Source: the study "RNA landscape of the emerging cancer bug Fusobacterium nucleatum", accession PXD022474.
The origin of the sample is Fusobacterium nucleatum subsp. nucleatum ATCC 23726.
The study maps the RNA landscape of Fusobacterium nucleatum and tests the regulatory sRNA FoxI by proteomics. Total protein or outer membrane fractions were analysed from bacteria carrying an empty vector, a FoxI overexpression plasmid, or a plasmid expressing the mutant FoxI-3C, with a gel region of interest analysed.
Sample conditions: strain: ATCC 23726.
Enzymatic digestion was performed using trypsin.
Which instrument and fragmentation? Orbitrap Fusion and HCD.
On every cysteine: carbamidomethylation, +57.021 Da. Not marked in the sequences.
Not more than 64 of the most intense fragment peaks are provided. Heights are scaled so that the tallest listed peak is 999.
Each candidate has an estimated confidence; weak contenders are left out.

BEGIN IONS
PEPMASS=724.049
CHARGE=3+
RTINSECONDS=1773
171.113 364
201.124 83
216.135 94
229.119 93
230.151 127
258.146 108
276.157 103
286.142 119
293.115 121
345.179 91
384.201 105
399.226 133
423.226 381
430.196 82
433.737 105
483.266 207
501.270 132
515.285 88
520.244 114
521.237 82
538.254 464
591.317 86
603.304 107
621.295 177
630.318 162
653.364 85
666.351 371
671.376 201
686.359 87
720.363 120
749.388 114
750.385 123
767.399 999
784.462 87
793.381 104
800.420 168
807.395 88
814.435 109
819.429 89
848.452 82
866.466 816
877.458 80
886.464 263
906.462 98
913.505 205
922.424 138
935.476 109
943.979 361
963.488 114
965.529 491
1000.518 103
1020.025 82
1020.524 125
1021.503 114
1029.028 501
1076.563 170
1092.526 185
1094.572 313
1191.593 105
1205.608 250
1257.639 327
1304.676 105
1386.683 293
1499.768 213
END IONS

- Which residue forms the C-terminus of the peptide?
  Lysine, written K.

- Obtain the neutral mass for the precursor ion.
  2169.125 Da, from (m/z − 1.00728) × 3.

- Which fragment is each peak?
  276.157 (y2), 423.226 (y3), 538.254 (y4), 666.351 (y5), 767.399 (y6), 384.201 (y6++), 866.466 (y7), 433.737 (y7++), 965.529 (y8), 483.266 (y8++), 1094.572 (y9), 1257.639 (y10), 1386.683 (y11), 1499.768 (y12), 750.385 (y12++), 814.435 (y13++), 886.464 (y15++), 943.979 (y16++), 1000.518 (y17++), 1029.028 (y18++), 686.359 (y18+++), 171.113 (b2), 399.226 (b4), 671.376 (b7), 784.462 (b8), 913.505 (b9), 1076.563 (b10), 1205.608 (b11), 603.304 (b11++), 1304.676 (b12), 258.146 (y2-H2O), 520.244 (y4-H2O), 749.388 (y6-H2O), 848.452 (y7-H2O), 877.458 (y15-H2O++), 935.476 (y16-NH3++), 1020.025 (y18-H2O++), 1020.524 (y18-NH3++), 653.364 (b7-H2O), 201.124 (int. VT), 216.135 (int. SK), 229.119 (int. ID), 230.151 (int. TK), 286.142 (int. GID), 293.115 (int. EY), 345.179 (int. TKD)

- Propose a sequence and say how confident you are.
  IGIDGSKLEYEVVTKDFEK [confident]